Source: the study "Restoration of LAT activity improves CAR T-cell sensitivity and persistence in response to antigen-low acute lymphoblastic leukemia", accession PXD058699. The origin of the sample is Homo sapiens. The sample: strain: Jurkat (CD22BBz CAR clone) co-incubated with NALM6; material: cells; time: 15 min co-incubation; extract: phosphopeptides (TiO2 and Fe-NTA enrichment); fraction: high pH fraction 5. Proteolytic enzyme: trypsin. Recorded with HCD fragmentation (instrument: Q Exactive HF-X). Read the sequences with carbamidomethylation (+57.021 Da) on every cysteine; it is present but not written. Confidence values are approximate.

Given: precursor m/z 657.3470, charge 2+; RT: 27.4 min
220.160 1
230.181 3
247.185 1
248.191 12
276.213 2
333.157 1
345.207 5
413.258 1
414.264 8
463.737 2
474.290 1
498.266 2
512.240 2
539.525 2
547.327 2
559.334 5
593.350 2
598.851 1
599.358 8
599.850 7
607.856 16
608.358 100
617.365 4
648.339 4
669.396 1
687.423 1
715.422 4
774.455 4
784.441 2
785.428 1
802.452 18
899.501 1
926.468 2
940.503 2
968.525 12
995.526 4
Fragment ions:
mz,ion
248.191,y2
512.240,y4
276.213,b2
547.327,b5
715.422,b7
802.452,b8
899.501,b9
230.181,y2-H2O
414.264,y4-H3PO4
669.396,y7-H3PO4
940.503,y10-H3PO4
784.441,b8-H2O
785.428,b8-NH3
968.525,b10-H3PO4
687.423,a7
774.455,a8
608.358,precursor-H3PO4^2
648.339,precursor-H2O^2
Suggested sequence: R(+6.02)LPSSPASPS(+79.97)PK(+4.03) (almost certain, 99%)
Share of listed intensity explained: 73%; Bonds covered: 6 of 11; Protein match: Band 4.1-like protein 1 (EPB41L1, Q9H4G0); Taxon: Homo sapiens; Residues the ladder does not order: R1-L2, P3-S5, P6-A7, P11-K12